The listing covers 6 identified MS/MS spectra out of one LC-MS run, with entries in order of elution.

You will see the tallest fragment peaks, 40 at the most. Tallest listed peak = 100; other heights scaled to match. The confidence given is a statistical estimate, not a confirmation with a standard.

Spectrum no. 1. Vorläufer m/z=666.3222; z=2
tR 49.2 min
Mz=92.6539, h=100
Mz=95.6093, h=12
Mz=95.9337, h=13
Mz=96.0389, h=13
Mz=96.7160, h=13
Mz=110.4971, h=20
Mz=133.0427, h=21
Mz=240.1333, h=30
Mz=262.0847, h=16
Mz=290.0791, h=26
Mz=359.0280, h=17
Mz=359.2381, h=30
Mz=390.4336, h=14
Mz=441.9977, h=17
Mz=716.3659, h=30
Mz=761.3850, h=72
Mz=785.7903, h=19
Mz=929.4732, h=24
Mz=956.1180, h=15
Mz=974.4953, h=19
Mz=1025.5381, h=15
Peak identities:
359.2381  y3 +ALR
716.3659  y6 +NQD
929.4732  y8 +NV
290.0791  b2 +C[+57.0215]E
1025.5381  y9-NH3
133.0427  a1
262.0847  a2
Proposed peptide: C[+57.0215]ELNVNQDALR (very likely)

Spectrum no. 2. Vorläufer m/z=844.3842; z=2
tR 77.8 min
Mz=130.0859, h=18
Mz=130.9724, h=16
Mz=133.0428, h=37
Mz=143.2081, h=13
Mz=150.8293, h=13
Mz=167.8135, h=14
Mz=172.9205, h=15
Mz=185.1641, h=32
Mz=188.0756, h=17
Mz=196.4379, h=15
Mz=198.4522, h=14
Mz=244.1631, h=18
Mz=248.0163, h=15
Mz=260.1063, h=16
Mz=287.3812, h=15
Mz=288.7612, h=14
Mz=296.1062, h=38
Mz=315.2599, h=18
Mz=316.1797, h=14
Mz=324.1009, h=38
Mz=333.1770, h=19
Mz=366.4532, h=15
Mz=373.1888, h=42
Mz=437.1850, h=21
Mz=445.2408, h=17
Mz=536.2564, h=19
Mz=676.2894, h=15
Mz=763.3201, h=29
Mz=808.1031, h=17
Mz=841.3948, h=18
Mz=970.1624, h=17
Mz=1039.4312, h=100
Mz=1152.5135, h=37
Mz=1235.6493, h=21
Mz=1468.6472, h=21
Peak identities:
333.1770  y3 +GEK
676.2894  y6 +NND
763.3201  y7 +S
1039.4312  y9 +FE
1152.5135  y10 +I
373.1888  b3 +LVC[+57.0215]
536.2564  b4 +Y
130.0859  y1-NH3
185.1641  a2
437.1850  internal C[+57.0215]YI
133.0428  immonium C(cam)
Proposed peptide: LVC[+57.0215]YIFESNNDGEK (very likely)

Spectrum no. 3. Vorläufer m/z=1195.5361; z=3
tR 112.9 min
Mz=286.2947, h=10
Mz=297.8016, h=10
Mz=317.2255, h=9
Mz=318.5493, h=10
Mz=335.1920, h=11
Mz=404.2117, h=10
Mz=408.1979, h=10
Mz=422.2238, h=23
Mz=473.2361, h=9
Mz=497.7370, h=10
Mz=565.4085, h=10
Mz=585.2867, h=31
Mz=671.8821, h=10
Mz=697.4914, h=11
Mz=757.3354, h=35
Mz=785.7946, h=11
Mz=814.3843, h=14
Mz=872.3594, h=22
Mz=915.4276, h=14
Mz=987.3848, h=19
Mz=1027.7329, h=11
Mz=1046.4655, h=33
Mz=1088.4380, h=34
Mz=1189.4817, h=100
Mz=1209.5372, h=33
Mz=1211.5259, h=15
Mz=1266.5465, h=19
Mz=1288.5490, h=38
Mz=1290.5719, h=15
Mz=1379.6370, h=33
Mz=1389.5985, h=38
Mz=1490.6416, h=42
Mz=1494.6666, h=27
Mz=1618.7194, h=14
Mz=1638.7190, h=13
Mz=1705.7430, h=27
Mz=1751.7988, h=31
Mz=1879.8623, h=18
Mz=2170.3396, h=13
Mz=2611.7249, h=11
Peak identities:
335.1920  y3 +TSK
422.2238  y4 +S
585.2867  y5 +Y
757.3354  y7 +GD
872.3594  y8 +D
987.3848  y9 +D
1088.4380  y10 +T
1189.4817  y11 +T
1288.5490  y12 +V
1389.5985  y13 +T
1490.6416  y14 +T
1618.7194  y16 +GA
1705.7430  y17 +S
814.3843  b6
915.4276  b7 +T
1046.4655  b8 +M
1209.5372  b9 +Y
1266.5465  b10 +G
1379.6370  b11 +L
1494.6666  b12 +D
1638.7190  b14 +SG
1751.7988  b15 +I
1879.8623  b16 +Q
404.2117  y4-H2O
Proposed peptide: VEDWQRTMYGLDSGIQSGATTVTTDDGDYSTSK (near certain)

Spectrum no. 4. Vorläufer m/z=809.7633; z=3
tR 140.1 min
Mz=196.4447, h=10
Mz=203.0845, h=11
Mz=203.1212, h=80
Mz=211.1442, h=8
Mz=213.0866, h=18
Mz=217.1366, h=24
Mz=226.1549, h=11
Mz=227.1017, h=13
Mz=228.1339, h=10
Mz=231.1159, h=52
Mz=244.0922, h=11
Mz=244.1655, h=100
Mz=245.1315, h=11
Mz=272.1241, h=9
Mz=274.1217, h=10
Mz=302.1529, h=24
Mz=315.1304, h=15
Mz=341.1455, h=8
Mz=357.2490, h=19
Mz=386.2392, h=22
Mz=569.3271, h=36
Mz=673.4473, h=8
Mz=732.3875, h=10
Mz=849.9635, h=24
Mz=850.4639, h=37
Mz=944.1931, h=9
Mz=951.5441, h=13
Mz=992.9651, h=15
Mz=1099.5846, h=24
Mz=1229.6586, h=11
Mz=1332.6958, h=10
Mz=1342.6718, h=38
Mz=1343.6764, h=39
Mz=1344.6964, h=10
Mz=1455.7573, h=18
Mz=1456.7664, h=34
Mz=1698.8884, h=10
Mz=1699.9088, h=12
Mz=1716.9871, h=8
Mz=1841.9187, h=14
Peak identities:
244.1655  y2 +PK
357.2490  y3 +I
569.3271  y5 +PD
732.3875  y6 +Y
849.9635  y14++
231.1159  b2 +VM
302.1529  b3 +A
226.1549  y2-H2O
1841.9187  b16-NH3
203.1212  a2
203.0845  internal MA
211.1442  internal IP
213.0866  internal PD
227.1017  internal PE
228.1339  internal NI
244.0922  internal EN
272.1241  internal AAE
274.1217  internal MAA
315.1304  internal AEN
341.1455  internal PEN
850.4639  y14++ isotope
Proposed peptide: VMAAENIPENPLRFLYPDIPK (very likely)

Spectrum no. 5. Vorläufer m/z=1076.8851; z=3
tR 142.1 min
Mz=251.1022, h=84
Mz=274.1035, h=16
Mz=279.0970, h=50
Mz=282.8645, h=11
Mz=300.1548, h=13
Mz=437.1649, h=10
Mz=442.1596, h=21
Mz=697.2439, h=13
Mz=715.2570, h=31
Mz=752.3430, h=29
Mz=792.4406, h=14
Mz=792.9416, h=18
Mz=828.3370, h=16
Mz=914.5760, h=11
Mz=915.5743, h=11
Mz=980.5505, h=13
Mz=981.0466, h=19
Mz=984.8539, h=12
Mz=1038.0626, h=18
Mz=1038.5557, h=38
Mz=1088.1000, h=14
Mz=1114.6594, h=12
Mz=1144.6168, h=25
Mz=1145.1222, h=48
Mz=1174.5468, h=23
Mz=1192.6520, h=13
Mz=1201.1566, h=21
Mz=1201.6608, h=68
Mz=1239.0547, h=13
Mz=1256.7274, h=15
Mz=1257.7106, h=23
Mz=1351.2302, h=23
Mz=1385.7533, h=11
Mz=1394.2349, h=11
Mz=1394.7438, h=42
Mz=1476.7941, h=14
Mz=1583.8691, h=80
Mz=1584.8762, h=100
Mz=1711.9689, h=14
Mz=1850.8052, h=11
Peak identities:
914.5760  y8
1114.6594  y10 +AE
1256.7274  y12 +AA
1385.7533  y13 +E
1583.8691  y15 +PT
792.4406  y15++
1711.9689  y16 +K
980.5505  y18++ +FT
1038.0626  y19++ +D
1144.6168  y21++ +NV
1201.1566  y22++ +L
1257.7106  y23++ +I
1394.2349  y26++ +SGE
279.0970  b2 +DY
442.1596  b3 +Y
715.2570  b6 +SGE
828.3370  b7 +I
1192.6520  y22-NH3++
697.2439  b6-H2O
251.1022  a2
274.1035  internal SGE
300.1548  internal GEI
437.1649  internal YSGE
792.9416  y15++ isotope
915.5743  y8 isotope
981.0466  y18++ isotope
1038.5557  y19++ isotope
1145.1222  y21++ isotope
1584.8762  y15 isotope
Proposed peptide: DYYSGEILNVDFTKPTEAAAEINRLIASK (very likely)

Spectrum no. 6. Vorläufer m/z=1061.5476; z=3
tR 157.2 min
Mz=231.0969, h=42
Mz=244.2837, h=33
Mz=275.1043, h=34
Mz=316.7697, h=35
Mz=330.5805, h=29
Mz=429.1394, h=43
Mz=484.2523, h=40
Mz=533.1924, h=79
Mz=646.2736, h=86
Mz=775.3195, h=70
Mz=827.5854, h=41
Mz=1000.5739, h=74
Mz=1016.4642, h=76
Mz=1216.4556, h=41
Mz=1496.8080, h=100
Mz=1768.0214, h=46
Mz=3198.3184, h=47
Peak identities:
1000.5739  y9
1496.8080  y14
275.1043  b2 +[+42.0106]-MT
533.1924  b4 +EE
646.2736  b5 +L
775.3195  b6 +E
1016.4642  b8 +QI
231.0969  internal TE
Proposed peptide: [+42.0106]-MTEELEQILSQLTQPDNAVIQQATAQLK (very likely)

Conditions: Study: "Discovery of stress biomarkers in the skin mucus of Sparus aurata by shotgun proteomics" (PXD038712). The sample was obtained from Sparus aurata. Experimental condition: material: skin mucus; treatment: hypoxia. Proteolytic enzyme: trypsin. Instrument used: Q Exactive.